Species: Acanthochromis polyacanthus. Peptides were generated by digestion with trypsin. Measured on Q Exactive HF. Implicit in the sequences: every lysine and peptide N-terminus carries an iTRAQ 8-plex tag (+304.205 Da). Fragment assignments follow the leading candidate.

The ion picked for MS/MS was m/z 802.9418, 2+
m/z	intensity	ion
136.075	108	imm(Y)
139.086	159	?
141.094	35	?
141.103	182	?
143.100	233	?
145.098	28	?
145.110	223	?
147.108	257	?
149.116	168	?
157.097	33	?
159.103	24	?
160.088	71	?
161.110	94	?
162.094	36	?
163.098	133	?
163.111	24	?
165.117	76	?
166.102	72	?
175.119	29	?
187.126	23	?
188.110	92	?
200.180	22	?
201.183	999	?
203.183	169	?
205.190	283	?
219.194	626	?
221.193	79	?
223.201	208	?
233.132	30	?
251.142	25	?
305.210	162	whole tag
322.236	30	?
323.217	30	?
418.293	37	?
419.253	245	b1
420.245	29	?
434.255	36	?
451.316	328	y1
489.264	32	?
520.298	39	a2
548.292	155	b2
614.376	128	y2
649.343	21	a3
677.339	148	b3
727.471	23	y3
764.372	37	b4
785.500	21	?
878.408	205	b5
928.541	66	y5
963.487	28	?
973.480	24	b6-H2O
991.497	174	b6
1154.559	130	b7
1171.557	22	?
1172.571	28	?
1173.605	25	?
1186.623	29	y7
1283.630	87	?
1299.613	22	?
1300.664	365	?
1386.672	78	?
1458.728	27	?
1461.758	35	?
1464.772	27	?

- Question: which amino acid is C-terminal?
  K = lysine.

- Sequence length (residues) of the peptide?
  The peptide has 8 residues.

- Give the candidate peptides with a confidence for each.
  NEESNLYK
Confidence: 99%

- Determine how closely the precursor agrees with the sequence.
  We calculate m/z 802.9406, so the error is +1.5 ppm.

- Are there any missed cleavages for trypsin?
  There are none.